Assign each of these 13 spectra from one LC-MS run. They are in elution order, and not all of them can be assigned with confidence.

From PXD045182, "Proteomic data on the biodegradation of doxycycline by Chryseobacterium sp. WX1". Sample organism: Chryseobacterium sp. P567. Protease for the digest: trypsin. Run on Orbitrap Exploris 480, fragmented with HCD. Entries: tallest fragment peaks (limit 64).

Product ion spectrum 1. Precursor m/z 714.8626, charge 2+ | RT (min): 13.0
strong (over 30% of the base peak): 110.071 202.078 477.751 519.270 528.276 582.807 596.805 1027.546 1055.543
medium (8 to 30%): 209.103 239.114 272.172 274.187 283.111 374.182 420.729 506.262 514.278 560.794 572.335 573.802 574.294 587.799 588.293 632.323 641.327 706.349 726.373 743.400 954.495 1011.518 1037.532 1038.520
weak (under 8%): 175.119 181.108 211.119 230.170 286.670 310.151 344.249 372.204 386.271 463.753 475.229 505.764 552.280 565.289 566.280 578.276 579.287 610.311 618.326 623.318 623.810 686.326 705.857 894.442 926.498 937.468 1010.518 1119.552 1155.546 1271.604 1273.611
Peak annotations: {"y3": 374.182, "y4": 475.229, "y6": 686.326, "b1": 386.271, "b3": 572.335, "b5": 743.400, "b5^2": 372.204, "b6^2": 420.729, "b7": 954.495, "b7^2": 477.751, "b8": 1055.543, "b8^2": 528.276, "b9^2": 596.805, "b10^2": 632.323, "b5-17": 726.373, "b7-17": 937.468, "b8-18": 1037.532, "b8-17": 1038.520, "b8-18^2": 519.270, "b9-18^2": 587.799, "b9-17^2": 588.293, "b10-18^2": 623.318, "b10-17^2": 623.810, "a7": 926.498, "a8": 1027.546, "parent-18^2": 705.857, "parent-17^2": 706.349, "HA-28 internal": 181.108, "HA internal": 209.103, "TH-28 internal": 211.119, "TH internal": 239.114, "THA internal": 310.151, "immonium H": 110.071, "intact tag": 230.170}
Best hit: [+229.1629]-RADGNPNTHAF, 0.99

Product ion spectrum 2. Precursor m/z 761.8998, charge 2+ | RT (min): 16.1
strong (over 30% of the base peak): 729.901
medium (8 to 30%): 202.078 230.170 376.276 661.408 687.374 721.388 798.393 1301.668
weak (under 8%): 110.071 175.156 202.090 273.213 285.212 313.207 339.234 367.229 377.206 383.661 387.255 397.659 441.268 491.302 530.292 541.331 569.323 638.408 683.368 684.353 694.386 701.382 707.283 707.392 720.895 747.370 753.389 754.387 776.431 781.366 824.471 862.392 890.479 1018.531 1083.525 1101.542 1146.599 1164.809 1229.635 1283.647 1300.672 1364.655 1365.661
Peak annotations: {"y1": 376.276, "y2": 491.302, "y4": 661.408, "y5": 776.431, "y6": 890.479, "y7": 1018.531, "y8": 1146.599, "b1": 377.206, "b4": 747.370, "b5": 862.392, "b2-64": 441.268, "b3-64": 569.323, "b4-64": 683.368, "b5-64": 798.393, "b8-64": 1083.525, "parent-64^2": 729.901, "parent-17^2": 753.389, "intact tag": 230.170}
Best hit: [+229.1629]-M[+15.9949]QQNN[+0.9840]GIDK[+229.1629], 0.70; or [+229.1629]-M[+15.9949]QQNN[+0.9840]GLDK[+229.1629], 0.30

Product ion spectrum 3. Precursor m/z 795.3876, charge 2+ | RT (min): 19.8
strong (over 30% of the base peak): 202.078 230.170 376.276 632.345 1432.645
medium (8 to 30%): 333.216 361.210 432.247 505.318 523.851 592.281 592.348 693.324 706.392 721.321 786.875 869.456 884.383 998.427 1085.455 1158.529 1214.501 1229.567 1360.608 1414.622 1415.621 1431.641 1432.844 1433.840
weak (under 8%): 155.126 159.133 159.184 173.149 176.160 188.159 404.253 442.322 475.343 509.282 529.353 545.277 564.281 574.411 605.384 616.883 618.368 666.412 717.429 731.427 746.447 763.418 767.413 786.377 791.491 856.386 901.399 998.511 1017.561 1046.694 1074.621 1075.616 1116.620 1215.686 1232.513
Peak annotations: {"y1": 376.276, "y2": 505.318, "y3": 592.348, "y4": 706.392, "y5": 869.456, "y7": 1158.529, "y8": 1229.567, "b1": 361.210, "b2": 432.247, "b3": 592.281, "b4": 721.321, "b5": 884.383, "b6": 998.427, "b7": 1085.455, "b8": 1214.501, "a1": 333.216, "a2": 404.253, "a3": 564.281, "a4": 693.324, "a5": 856.386, "parent-18^2": 786.377, "parent-17^2": 786.875, "intact tag": 230.170}
Best hit: [+229.1629]-MAC[+57.0215]EYNSEK[+229.1629], 0.99

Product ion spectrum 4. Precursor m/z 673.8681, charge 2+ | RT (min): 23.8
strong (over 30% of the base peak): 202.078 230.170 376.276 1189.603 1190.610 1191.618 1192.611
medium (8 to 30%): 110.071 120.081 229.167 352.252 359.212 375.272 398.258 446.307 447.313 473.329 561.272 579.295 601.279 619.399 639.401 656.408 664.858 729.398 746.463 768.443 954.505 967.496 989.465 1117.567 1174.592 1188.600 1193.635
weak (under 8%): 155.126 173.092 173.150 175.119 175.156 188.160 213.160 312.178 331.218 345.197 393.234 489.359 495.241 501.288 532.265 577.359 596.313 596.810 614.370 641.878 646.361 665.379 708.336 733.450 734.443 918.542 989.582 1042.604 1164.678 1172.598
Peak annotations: no assignments
Best hit: no confident match

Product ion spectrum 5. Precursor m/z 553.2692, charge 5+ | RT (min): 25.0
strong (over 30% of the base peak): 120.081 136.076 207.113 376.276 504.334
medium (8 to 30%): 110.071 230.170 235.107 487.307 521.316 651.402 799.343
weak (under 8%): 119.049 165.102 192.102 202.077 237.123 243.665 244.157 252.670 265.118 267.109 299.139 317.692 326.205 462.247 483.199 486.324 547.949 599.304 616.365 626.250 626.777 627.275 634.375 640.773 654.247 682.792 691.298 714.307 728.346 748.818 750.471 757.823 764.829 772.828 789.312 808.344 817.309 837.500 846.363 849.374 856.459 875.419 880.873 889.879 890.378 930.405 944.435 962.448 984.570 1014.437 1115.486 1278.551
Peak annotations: {"y1": 376.276, "y2": 504.334, "y2^2": 252.670, "y3": 651.402, "y3^2": 326.205, "y4": 750.471, "y5": 837.500, "y6": 984.570, "y12^2": 856.459, "b2": 235.107, "b15^2": 889.879, "y2-18": 486.324, "y2-17": 487.307, "y2-17^2": 244.157, "y3-17": 634.375, "y3-17^2": 317.692, "b15-18^2": 880.873, "a2": 207.113, "YT-28 internal": 237.123, "YT internal": 265.118, "HE internal": 267.109, "HPQV internal": 462.247, "PQVHH internal": 599.304, "PQVHHE internal": 728.346, "immonium H": 110.071, "immonium F": 120.081, "immonium Y": 136.076, "intact tag": 230.170, "b15^2+i": 890.378}
Best hit: AYYTDQDGHPQVHHEFSVFQK[+229.1629], 0.90

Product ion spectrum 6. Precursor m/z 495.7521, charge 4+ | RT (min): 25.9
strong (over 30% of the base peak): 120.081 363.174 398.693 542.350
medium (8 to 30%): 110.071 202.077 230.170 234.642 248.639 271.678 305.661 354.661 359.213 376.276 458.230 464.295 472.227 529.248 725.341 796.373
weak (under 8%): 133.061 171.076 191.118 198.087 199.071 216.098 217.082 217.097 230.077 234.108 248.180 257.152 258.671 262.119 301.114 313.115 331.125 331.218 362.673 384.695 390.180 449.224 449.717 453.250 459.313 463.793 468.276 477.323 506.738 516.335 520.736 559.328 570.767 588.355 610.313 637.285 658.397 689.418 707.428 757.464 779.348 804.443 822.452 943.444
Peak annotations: {"y1": 376.276, "y2": 477.323, "y4": 707.428, "y5": 822.452, "b1": 359.213, "b2^2": 248.639, "b3": 610.313, "b3^2": 305.661, "b4": 725.341, "b4^2": 363.174, "b5": 796.373, "b5^2": 398.693, "b6": 943.444, "b6^2": 472.227, "b7^2": 529.248, "b9^2": 637.285, "y2-18": 459.313, "y3-18": 542.350, "y3-18^2": 271.678, "y4-18": 689.418, "y5-18": 804.443, "y6-18^2": 453.250, "b4-17^2": 354.661, "b5-17": 779.348, "b5-17^2": 390.180, "b7-17^2": 520.736, "b8-18^2": 570.767, "a1": 331.218, "a2": 468.276, "NT-18 internal": 198.087, "TD-18 internal": 199.071, "NT internal": 216.098, "TD internal": 217.082, "ND internal": 230.077, "FN internal": 262.119, "NDA internal": 301.114, "NTD-18 internal": 313.115, "NTD internal": 331.125, "immonium H": 110.071, "immonium F": 120.081, "intact tag": 230.170}
Best hit: [+229.1629]-EHNDAFNTDFT[-18.0106]TK[+229.1629], 0.70; or [+229.1629]-EHNDAFNTDFTT[-18.0106]K[+229.1629], 0.15

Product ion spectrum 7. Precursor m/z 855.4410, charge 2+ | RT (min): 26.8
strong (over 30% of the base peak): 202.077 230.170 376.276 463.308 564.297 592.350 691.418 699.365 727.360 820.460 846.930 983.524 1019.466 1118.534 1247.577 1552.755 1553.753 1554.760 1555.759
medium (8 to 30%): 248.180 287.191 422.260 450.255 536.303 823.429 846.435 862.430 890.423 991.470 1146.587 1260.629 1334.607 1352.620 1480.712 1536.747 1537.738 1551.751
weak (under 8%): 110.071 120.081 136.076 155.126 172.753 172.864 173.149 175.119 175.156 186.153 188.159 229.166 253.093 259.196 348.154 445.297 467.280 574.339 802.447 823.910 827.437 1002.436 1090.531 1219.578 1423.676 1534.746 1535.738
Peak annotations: {"y1": 376.276, "y2": 463.308, "y3": 592.350, "y4": 691.418, "y5": 820.460, "y6": 983.524, "y7": 1146.587, "y8": 1260.629, "b1": 287.191, "b2": 450.255, "b3": 564.297, "b4": 727.360, "b5": 890.423, "b6": 1019.466, "b7": 1118.534, "b8": 1247.577, "b9": 1334.607, "y2-18": 445.297, "y3-18": 574.339, "y5-18": 802.447, "b6-17": 1002.436, "a1": 259.196, "a2": 422.260, "a3": 536.303, "a4": 699.365, "a5": 862.430, "a6": 991.470, "a8": 1219.578, "parent-18^2": 846.435, "parent-17^2": 846.930, "immonium Y": 136.076, "intact tag": 230.170}
Best hit: [+229.1629]-GYNYYEVESK[+229.1629], 0.99

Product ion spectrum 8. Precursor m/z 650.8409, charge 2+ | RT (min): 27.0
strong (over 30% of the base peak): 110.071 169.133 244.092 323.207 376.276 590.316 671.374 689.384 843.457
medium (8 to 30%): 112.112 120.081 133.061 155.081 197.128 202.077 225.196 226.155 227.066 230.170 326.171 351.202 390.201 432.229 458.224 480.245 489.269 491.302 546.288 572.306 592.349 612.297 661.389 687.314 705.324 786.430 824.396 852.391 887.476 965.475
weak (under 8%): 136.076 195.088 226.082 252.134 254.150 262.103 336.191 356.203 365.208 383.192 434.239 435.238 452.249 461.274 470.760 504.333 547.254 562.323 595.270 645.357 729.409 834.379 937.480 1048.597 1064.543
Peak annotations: {"y1": 133.061, "y2": 262.103, "y4": 458.224, "y6": 612.297, "b1": 390.201, "b2": 489.269, "b3": 590.316, "b4": 689.384, "b5": 786.430, "b6": 843.457, "y2-18": 244.092, "y6-17": 595.270, "b3-18": 572.306, "b4-18": 671.374, "a2": 461.274, "a3": 562.323, "a4": 661.389, "PG internal": 155.081, "VP-28 internal": 169.133, "VP internal": 197.128, "PGP internal": 252.134, "VPG internal": 254.150, "PVE internal": 326.171, "VPGP internal": 351.202, "GPVE internal": 383.192, "PGPVE internal": 480.245, "intact tag": 230.170}
Best hit: [+229.1629]-C[+57.0215]VTVPGPVEN, 0.99

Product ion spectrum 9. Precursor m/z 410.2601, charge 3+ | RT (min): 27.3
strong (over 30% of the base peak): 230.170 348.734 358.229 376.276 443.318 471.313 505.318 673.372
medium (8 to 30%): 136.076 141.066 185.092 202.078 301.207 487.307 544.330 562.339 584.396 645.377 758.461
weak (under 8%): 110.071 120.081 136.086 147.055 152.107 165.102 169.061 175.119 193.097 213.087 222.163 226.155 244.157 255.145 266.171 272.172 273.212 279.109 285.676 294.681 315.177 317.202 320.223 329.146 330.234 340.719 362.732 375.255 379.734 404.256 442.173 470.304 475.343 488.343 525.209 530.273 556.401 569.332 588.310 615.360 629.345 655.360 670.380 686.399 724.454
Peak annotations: {"y1": 376.276, "y2": 505.318, "y3": 562.339, "y4": 645.377, "y5": 758.461, "y5^2": 379.734, "b1": 301.207, "b2": 358.229, "b3": 471.313, "b4": 584.396, "b6": 724.454, "y2-18": 487.307, "y2-18^2": 244.157, "y3-18": 544.330, "a1": 273.212, "a2": 330.234, "a3": 443.318, "a4": 556.401, "parent-18^3": 404.256, "T[-18.0106]G internal": 141.066, "intact tag": 230.170}
Best hit: [+229.1629]-AGILT[-18.0106]GEK[+229.1629], 0.90

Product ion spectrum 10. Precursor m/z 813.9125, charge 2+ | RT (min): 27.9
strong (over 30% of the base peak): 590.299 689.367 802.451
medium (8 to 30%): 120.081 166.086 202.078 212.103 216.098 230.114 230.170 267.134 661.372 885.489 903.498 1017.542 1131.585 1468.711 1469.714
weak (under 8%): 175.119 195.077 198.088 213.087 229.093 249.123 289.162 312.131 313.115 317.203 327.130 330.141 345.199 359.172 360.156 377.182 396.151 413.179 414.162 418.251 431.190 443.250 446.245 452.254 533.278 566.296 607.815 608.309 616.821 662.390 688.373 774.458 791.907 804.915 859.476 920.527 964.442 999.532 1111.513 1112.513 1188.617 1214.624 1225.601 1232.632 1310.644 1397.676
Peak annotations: no assignments
Best hit: none found

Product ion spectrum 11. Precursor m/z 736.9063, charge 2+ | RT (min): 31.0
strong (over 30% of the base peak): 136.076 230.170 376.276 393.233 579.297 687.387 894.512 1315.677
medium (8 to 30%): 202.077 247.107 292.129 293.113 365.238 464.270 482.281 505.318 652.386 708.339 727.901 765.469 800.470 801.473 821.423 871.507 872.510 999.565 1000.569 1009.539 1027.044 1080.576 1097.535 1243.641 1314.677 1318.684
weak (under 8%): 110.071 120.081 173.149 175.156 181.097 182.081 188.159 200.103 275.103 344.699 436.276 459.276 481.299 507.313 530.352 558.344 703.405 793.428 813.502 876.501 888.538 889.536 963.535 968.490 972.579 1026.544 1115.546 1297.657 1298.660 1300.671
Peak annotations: {"y1": 376.276, "y2": 505.318, "y3": 652.386, "y4": 765.469, "y5": 894.512, "y6": 1009.539, "y7": 1080.576, "b1": 393.233, "b2": 464.270, "b3": 579.297, "b4": 708.339, "b5": 821.423, "b6": 968.490, "b7": 1097.535, "y5-18": 876.501, "a1": 365.238, "a2": 436.276, "a5": 793.428, "parent-18^2": 727.901, "immonium F": 120.081, "immonium Y": 136.076, "intact tag": 230.170}
Best hit: [+229.1629]-YAN[+0.9840]EIFEK[+229.1629], 0.99

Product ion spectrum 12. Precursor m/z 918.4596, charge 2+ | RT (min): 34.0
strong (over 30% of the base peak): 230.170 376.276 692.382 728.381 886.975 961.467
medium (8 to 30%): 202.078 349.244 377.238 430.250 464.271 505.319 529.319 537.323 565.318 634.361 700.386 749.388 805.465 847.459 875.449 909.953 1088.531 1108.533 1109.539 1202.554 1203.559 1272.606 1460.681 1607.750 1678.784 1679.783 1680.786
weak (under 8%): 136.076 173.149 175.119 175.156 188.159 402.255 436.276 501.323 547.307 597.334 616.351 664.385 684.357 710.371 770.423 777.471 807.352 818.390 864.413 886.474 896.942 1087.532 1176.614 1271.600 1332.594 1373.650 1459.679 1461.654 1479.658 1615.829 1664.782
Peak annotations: {"y1": 376.276, "y2": 505.319, "y3": 634.361, "y4": 749.388, "y5": 864.413, "y6": 961.467, "y7": 1108.533, "y8": 1271.600, "y10": 1459.679, "b1": 377.238, "b2": 464.271, "b3": 565.318, "b4": 728.381, "b5": 875.449, "b7": 1087.532, "b8": 1202.554, "y3-18": 616.351, "b3-18": 547.307, "b4-18": 710.371, "a1": 349.244, "a2": 436.276, "a3": 537.323, "a4": 700.386, "a5": 847.459, "parent-17^2": 909.953, "immonium Y": 136.076, "intact tag": 230.170}
Best hit: [+229.1629]-FSTYFPDDEEK[+229.1629], 0.99

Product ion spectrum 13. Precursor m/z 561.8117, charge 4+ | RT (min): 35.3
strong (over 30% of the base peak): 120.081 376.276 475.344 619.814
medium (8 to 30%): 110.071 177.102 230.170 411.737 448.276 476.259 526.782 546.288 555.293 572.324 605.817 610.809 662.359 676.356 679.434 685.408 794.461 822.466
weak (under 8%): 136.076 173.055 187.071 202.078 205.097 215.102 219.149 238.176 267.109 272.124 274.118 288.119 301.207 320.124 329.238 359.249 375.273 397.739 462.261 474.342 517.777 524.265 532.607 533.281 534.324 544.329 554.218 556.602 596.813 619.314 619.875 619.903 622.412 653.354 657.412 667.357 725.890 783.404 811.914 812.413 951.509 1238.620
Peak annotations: {"y1": 376.276, "y2": 475.344, "y2^2": 238.176, "y3": 622.412, "y4": 679.434, "y5": 794.461, "b1": 329.238, "b3": 572.324, "b4": 685.408, "b5": 822.466, "b5^2": 411.737, "b6": 951.509, "b6^2": 476.259, "b7^2": 526.782, "b8^2": 555.293, "b9": 1238.620, "b9^2": 619.814, "b10^2": 676.356, "b11^2": 725.890, "b12^2": 783.404, "b13^2": 811.914, "y1-17": 359.249, "b7-18^2": 517.777, "b8-18^2": 546.288, "b9-18^2": 610.809, "b10-18^2": 667.357, "a3": 544.329, "a4": 657.412, "N[+0.9840]G internal": 173.055, "GF-28 internal": 177.102, "GE internal": 187.071, "GF internal": 205.097, "VN[+0.9840] internal": 215.102, "HE internal": 267.109, "VN[+0.9840]G internal": 272.124, "ETG internal": 288.119, "N[+0.9840]GF internal": 320.124, "immonium H": 110.071, "immonium F": 120.081, "intact tag": 230.170, "b13^2+i": 812.413}
Best hit: [+229.1629]-VNELHETGEIVN[+0.9840]GFVK[+229.1629], 0.99